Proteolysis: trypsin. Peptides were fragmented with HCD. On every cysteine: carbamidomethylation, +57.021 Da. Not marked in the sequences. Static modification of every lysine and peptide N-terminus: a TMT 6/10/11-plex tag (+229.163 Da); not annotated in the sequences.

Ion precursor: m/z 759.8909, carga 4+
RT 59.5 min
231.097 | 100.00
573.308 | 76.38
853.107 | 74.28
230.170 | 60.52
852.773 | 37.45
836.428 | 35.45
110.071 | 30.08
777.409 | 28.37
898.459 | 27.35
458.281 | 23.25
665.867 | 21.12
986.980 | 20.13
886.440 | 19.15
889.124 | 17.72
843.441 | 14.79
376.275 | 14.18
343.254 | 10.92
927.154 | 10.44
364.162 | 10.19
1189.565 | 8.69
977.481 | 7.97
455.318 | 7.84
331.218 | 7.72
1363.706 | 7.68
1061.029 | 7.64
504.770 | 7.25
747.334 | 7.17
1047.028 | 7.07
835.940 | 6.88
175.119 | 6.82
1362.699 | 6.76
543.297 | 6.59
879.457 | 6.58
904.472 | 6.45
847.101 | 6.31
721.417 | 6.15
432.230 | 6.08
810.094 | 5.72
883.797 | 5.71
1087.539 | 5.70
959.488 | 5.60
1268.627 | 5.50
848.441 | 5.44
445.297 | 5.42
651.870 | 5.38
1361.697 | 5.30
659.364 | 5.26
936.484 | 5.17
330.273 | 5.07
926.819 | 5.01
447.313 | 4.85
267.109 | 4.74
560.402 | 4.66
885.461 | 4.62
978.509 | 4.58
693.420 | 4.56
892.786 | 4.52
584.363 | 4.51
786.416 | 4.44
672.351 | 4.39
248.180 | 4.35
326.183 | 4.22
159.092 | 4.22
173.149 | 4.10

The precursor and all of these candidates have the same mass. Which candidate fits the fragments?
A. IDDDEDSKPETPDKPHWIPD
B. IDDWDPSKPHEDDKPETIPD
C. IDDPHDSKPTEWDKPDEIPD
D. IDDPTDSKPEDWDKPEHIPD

Answer: D (IDDPTDSKPEDWDKPEHIPD). Count of matched b and y ions: 6 for A, 5 for B, 5 for C and 11 for D.

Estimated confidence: confident
Peaks accounted for: 231.097 is y2 | 573.308 is b3 | 853.107 is b16+++ isotope | 230.170 is tag ion | 852.773 is b16+++ | 836.428 is b11++ | 110.071 is H immonium | 777.409 is b14+++ | 898.459 is b17+++ | 458.281 is b2 | 665.867 is b8++ | 986.980 is b13++ | 886.440 is b6 | 343.254 is b1 | 364.162 is int. PEH | 455.318 is int. KP | 721.417 is int. KPEH | 445.297 is int. SK | 267.109 is int. EH | 584.363 is int. KPE | 159.092 is W immonium